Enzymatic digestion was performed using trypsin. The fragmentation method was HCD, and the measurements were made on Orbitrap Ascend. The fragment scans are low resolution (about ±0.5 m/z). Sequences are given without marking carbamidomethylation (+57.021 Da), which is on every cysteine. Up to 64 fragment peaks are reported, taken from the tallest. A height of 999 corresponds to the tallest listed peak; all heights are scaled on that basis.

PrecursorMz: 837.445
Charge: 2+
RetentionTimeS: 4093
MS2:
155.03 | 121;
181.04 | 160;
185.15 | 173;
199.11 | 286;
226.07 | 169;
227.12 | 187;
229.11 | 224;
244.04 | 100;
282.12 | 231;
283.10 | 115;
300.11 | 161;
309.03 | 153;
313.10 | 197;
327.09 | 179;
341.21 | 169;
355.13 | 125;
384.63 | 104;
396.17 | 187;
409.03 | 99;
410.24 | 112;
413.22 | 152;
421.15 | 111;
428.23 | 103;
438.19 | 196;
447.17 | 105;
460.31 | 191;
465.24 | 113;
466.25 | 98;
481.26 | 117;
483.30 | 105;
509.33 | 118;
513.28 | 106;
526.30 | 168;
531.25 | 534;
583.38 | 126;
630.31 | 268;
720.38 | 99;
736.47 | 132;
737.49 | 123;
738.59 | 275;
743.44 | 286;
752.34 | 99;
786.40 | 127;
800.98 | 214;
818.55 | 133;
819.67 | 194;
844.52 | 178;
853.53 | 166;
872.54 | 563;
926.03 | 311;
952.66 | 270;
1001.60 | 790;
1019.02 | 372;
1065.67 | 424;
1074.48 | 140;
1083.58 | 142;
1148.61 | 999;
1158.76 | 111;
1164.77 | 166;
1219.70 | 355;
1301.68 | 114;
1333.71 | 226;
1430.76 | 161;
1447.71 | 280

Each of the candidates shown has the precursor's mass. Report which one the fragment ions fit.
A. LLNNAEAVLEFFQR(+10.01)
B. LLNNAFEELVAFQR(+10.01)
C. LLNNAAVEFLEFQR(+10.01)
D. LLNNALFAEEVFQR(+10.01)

Option: B; peptide: LLNNAFEELVAFQR(+10.01).

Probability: 99%
Fragment matches:
185.15  y1
199.11  a2
227.12  b2
313.10  y2
341.21  b3
438.19  b4-NH3
460.31  y3
509.33  b5-NH3
513.28  y4-H2O
526.30  b5
531.25  y4
630.31  y5
743.44  y6
872.54  y7
1001.60  y8
1148.61  y9
1219.70  y10
1333.71  y11
1447.71  y12